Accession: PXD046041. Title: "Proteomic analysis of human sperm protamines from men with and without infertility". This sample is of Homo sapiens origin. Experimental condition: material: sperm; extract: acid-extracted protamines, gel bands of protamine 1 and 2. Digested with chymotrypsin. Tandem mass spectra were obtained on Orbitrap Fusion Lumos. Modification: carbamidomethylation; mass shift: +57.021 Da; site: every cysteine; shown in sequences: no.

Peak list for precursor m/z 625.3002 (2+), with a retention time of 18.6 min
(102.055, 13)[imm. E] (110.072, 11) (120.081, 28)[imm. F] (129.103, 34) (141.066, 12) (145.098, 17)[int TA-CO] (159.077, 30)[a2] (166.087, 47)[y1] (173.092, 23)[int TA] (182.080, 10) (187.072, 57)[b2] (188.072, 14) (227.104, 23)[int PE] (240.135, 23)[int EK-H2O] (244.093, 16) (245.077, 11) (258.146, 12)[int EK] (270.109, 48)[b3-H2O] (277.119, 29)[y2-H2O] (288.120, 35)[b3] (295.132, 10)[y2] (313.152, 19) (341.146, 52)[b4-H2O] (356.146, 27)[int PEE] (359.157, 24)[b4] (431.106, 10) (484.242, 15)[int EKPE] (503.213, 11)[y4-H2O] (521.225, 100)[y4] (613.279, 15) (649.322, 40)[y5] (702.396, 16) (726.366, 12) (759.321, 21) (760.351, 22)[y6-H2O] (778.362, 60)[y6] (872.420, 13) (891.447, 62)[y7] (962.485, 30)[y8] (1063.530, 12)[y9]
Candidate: GETAIEKPEEF
Match probability: 0.99
PTMs: none; Molecular formula: C55H84N12O21; Backbone bonds with an ion: 8 of 10; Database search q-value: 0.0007; Measured neutral mass: 1248.586 Da; Specificity: one end was not made by the enzyme; Order not shown by the fragments: G1-E2, P8-E9